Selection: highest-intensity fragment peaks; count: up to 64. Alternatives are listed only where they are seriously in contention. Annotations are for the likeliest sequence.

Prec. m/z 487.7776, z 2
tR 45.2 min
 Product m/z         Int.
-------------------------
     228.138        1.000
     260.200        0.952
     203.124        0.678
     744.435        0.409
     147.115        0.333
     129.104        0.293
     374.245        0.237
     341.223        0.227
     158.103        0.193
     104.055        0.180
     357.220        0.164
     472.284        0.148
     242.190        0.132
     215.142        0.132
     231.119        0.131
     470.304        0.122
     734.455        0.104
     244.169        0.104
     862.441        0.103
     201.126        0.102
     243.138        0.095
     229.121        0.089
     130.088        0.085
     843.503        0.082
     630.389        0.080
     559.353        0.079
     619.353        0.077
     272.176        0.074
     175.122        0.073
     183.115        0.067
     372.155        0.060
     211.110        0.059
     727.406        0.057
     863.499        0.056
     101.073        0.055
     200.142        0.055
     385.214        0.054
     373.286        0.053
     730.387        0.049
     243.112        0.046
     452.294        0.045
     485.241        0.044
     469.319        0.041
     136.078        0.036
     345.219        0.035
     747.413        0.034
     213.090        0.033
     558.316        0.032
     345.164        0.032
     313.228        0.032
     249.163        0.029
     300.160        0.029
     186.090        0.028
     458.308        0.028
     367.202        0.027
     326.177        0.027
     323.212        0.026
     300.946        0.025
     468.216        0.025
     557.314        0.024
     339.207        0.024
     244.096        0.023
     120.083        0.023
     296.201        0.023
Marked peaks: 147.115 y1 +K; 260.200 y2 +L; 373.286 y3 +L; 559.353 y5 +GE; 630.389 y6 +A; 744.435 y7 +N; 843.503 y8 +V; 231.119 b2 +MV; 345.164 b3 +N; 129.104 y1-H2O; 130.088 y1-NH3; 242.190 y2-H2O; 727.406 y7-NH3; 203.124 a2; 186.090 int(NA); 215.142 int(EL-CO); 243.112 int(NAG); 243.138 int(EL); 300.160 int(GEL); 372.155 int(NAGE); 104.055 imm. M
Match: MVNAGELLK 99%
Elemental formula: C42H75N11O13S | Calculated mass: 973.5267 Da | Explained intensity: 51% | Bond coverage: 7 of 8 | Observed mass: 973.541 Da | Residues the ladder does not order: G5-E6

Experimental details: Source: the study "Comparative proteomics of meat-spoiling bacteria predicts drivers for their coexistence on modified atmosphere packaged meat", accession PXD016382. Sample conditions: material: bacterial cells; medium: meat simulation medium; time: exponential growth phase. The sample was digested using trypsin. Mass spectrometer: Q Exactive HF-X. Fragmentation method: HCD.